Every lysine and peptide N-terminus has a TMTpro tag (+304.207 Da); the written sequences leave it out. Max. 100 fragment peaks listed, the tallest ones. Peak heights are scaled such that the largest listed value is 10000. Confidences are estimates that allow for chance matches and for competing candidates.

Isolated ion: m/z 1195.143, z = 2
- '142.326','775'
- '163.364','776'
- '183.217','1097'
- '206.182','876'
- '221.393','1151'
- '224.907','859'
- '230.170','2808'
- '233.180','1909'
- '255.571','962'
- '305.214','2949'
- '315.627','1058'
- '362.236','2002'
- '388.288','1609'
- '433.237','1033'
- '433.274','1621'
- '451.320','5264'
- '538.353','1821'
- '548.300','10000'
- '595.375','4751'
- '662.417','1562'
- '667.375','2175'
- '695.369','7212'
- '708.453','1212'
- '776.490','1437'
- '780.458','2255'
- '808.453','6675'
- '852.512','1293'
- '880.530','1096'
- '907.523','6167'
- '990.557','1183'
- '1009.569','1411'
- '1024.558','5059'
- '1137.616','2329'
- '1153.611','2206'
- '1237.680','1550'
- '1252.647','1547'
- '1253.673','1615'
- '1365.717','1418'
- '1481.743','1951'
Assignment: GADFLVTEVEN[+0.9840]GGSLGSK (confidence 80%) or none of these (confidence 20%)
Observed mass: 2388.271 Da
Matched peaks: 305.214 tag ion | 362.236 b1 | 433.274 b2 | 451.320 y1 | 538.353 y2 | 548.300 b3 | 595.375 y3 | 667.375 a4 | 695.369 b4 | 708.453 y4 | 780.458 a5 | 808.453 b5 | 852.512 y6 | 907.523 b6 | 990.557 b7-H2O | 1024.558 y8 | 1137.616 b8 | 1153.611 y9 | 1365.717 b10

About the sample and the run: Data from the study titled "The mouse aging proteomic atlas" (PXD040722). organism=Mus musculus. Experimental condition: strain: C57BL/6J; genotype: wild type; mixed in run: ages 6, 15, 24 and 30 months. The digesting enzyme was trypsin. The instrument was Orbitrap Fusion Lumos.